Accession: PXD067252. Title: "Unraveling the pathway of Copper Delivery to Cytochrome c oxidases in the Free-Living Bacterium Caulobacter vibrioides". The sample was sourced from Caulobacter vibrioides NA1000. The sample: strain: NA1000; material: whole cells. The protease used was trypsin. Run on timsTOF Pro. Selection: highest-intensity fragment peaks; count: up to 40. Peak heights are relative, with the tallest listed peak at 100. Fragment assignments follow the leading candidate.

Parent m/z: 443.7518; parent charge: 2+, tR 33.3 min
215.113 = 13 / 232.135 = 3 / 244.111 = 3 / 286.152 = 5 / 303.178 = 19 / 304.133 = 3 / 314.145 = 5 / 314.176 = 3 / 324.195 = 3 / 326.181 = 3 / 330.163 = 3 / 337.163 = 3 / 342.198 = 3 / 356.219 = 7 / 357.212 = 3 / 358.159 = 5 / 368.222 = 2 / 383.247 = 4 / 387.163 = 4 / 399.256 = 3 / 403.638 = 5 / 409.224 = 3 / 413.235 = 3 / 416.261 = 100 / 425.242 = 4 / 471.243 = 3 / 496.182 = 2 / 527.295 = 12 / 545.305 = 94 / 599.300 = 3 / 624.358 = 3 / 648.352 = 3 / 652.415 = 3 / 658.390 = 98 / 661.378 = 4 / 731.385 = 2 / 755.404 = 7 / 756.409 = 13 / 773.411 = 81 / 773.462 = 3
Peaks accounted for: y2-NH3 215.11 | y3-NH3 286.15 | y3 303.18 | b3-H2O 324.20 | b3 342.20 | int. LEL 356.22 | int. DLE 358.16 | y4 416.26 | b4 471.24 | y5-H2O 527.30 | y5 545.31 | y6 658.39 | y7-H2O 755.40 | y7 773.41
Best hit: LDLELAGR
Probability: 0.99
Alternatives: none
Precursor mass error: -3.3 ppm; Bonds covered: 5 of 7; Source protein: TonB-dependent receptor (CCNA_02910, A0A0H3CBS1); Peptide ends: one end was not made by the enzyme; Residues the ladder does not order: A6-R8